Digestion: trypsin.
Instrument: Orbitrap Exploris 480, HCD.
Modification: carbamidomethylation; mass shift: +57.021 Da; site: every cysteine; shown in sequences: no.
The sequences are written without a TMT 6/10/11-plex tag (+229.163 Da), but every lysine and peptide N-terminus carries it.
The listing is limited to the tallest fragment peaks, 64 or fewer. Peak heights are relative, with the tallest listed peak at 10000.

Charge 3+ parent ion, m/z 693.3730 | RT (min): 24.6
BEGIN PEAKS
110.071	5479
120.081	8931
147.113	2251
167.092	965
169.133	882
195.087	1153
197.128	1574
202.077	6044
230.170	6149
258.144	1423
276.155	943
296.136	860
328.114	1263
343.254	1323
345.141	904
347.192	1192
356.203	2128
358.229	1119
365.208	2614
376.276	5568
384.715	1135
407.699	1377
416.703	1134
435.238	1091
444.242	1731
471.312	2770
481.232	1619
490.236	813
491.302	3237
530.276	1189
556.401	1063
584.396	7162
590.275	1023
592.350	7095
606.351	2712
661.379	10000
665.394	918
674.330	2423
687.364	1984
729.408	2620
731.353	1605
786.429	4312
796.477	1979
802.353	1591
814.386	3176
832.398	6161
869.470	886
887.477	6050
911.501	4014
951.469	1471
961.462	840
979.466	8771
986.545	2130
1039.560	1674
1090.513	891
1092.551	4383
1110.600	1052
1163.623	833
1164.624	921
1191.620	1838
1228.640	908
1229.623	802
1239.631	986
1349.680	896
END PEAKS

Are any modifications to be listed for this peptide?
No, none.

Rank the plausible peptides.
QSNDGTFLVTGHTDK
Reliability: 90%

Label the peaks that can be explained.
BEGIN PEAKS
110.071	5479 imm H
120.081	8931 imm F
147.113	2251 ?
167.092	965 internal GH-CO
169.133	882 ?
195.087	1153 internal GH
197.128	1574 ?
202.077	6044 ?
230.170	6149 cleaved tag
258.144	1423 internal VTG
276.155	943 ?
296.136	860 internal TGH
328.114	1263 ?
343.254	1323 ?
345.141	904 ?
347.192	1192 ?
356.203	2128 y4-H2O^2
358.229	1119 b1
365.208	2614 y4^2
376.276	5568 y1
384.715	1135 y5-H2O^2
407.699	1377 ?
416.703	1134 ?
435.238	1091 y6-H2O^2
444.242	1731 y6^2
471.312	2770 ?
481.232	1619 ?
490.236	813 ?
491.302	3237 y2
530.276	1189 ?
556.401	1063 ?
584.396	7162 ?
590.275	1023 ?
592.350	7095 y3
606.351	2712 ?
661.379	10000 ?
665.394	918 ?
674.330	2423 b4
687.364	1984 p-H2O^3
729.408	2620 y4
731.353	1605 b5
786.429	4312 y5
796.477	1979 ?
802.353	1591 ?
814.386	3176 b6-H2O
832.398	6161 b6
869.470	886 y6-H2O
887.477	6050 y6
911.501	4014 ?
951.469	1471 a7
961.462	840 b7-H2O
979.466	8771 b7
986.545	2130 y7
1039.560	1674 ?
1090.513	891 ?
1092.551	4383 b8
1110.600	1052 ?
1163.623	833 a9
1164.624	921 a9 13C
1191.620	1838 b9
1228.640	908 ?
1229.623	802 ?
1239.631	986 ?
1349.680	896 b11
END PEAKS

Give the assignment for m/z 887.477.
The signal at m/z 887.477 is annotated y6: the last 6 residues (TGHTDK), charge 1+.

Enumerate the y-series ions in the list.
y1, y2, y3, y4, y5, y6 and y7.

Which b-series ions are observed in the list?
b1, b4, b5, b6, b7, b8, b9 and b11.

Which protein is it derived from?
OmpA family protein (EU348_11990, A0A411DNB2, Chryseobacterium indologenes), residues 385 to 399.